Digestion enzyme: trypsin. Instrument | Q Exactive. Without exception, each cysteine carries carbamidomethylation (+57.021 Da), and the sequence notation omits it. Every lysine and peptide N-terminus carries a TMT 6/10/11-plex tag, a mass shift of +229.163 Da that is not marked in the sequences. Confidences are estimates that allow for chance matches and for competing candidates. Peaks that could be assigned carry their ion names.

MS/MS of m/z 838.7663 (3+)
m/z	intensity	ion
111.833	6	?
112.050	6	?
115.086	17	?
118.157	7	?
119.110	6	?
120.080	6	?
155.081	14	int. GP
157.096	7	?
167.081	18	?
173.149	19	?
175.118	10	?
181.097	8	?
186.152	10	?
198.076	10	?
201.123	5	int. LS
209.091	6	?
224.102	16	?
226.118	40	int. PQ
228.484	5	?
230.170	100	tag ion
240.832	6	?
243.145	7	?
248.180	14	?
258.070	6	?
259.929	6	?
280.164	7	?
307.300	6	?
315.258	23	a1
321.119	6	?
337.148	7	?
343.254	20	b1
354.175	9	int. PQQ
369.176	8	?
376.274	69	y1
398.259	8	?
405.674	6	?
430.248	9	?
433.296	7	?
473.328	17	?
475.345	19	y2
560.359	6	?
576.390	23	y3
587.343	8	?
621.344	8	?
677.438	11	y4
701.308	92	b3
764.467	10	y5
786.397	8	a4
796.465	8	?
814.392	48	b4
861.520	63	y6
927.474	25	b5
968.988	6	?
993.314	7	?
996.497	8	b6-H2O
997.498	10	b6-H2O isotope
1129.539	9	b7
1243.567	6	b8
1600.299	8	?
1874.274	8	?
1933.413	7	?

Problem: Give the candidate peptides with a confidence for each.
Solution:
1. IY(+79.97)DILSDNGPQQPSTTVK 0.99

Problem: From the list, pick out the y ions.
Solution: y1, y2, y3, y4, y5 and y6.